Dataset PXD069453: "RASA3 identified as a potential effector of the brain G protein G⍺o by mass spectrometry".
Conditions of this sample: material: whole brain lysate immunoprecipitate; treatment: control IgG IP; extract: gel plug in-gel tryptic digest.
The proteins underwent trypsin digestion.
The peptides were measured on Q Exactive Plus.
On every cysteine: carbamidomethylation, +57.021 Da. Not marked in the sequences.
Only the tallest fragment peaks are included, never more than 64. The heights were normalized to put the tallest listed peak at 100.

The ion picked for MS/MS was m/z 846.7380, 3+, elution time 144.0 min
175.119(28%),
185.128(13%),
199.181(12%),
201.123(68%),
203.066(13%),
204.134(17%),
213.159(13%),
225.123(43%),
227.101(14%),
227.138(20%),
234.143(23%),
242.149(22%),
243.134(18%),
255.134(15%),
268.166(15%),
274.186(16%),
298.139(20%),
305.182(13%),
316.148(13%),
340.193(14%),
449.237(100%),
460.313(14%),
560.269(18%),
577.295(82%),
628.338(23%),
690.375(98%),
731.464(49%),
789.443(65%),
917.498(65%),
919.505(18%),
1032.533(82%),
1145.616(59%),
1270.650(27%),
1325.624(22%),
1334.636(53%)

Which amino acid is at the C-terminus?
Lysine (K).

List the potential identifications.
LSDSSTEFM[+15.9949]HEIIDQVLQGSTGK
Match confidence: 99%

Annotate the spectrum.
b2 201.123
internal SD 203.066
y2 204.134
internal VL 213.159
y5^2+ 225.123
internal LQ 242.149
internal EI 243.134
b3-H2O 298.139
y3 305.182
b3 316.148
y5 449.237
y6-NH3 560.269
y6 577.295
y7 690.375
y8 789.443
y9 917.498
y10 1032.533
y11 1145.616

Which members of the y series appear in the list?
y2, y3, y5, y6, y7, y8, y9, y10 and y11.